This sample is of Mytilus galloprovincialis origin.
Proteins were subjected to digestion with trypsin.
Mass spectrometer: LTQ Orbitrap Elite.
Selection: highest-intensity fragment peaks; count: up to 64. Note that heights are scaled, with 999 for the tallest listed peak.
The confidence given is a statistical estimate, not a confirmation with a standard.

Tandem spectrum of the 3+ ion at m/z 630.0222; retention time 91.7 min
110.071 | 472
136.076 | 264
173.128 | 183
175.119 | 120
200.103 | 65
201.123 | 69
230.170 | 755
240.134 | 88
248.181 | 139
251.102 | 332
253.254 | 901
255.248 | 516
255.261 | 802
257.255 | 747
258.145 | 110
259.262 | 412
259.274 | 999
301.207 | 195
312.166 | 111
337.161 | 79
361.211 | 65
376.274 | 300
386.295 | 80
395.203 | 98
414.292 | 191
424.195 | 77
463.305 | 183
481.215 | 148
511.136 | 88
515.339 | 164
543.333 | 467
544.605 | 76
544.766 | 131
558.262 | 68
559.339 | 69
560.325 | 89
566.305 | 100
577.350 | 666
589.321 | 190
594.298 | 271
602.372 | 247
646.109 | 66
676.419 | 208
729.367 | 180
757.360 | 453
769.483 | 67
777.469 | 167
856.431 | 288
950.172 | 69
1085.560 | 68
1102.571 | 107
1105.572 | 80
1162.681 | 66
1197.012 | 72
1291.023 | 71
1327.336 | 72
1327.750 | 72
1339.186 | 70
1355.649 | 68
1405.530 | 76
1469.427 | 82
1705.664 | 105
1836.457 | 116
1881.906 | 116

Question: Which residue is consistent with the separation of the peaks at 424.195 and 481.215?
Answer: A difference of 57.020 is observed; it matches glycine (G), residue mass 57.021.

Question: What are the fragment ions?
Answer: 230.170: intact tag | 577.350: y3 | 110.071: imm(H) | 757.360: b7 | 376.274: y1 | 856.431: b8 | 594.298: b6 | 136.076: imm(Y) | 676.419: y4 | 463.305: y2 | 729.367: a7 | 777.469: y5 | 481.215: b5 | 258.145: int SGL | 566.305: a6 | 395.203: int HSGL | 560.325: y3-NH3 | 240.134: int SGL-H2O | 337.161: b3 | 424.195: b4 | 559.339: y3-H2O | 200.103: b2

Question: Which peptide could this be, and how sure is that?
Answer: AQHSGLYVVGVTVNSK(tmt)
Conf.: firm, 99%

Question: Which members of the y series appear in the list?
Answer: y1, y2, y3, y4 and y5.

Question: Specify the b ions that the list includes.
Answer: b2, b3, b4, b5, b6, b7 and b8.